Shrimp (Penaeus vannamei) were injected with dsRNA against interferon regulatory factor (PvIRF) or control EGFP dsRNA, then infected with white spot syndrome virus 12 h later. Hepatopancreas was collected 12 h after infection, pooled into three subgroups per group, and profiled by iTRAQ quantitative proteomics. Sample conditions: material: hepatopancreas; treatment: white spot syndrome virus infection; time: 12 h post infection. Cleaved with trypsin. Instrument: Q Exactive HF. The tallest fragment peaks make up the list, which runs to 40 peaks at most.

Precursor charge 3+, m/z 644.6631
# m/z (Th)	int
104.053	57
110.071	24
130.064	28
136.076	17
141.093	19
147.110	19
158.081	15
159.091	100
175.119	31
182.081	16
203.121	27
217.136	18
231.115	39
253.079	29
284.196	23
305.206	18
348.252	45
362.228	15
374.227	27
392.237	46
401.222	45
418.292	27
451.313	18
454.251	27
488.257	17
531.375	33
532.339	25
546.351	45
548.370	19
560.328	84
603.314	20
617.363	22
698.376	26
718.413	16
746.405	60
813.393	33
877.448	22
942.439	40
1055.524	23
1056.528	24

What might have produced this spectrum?
[iTRAQ8plex]-SPAWMLEDMLAHAR
How sure: almost certain

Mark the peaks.
m/z 104.053: immonium M
m/z 110.071: immonium H
m/z 159.091: immonium W
m/z 175.119: y1
m/z 392.237: b1
m/z 454.251: y4
m/z 532.339: a3
m/z 560.328: b3
m/z 698.376: y6
m/z 718.413: a4
m/z 746.405: b4
m/z 813.393: y7
m/z 877.448: b5
m/z 942.439: y8
m/z 1055.524: y9
m/z 1056.528: y9 13C

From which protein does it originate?
Sphingomyelin phosphodiesterase (C7M84_010763, A0A423T323), residues 246 to 259.

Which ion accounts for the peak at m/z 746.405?
At m/z 746.405 the ion is b4, which denotes the first 4 residues (SPAW), charge 1+.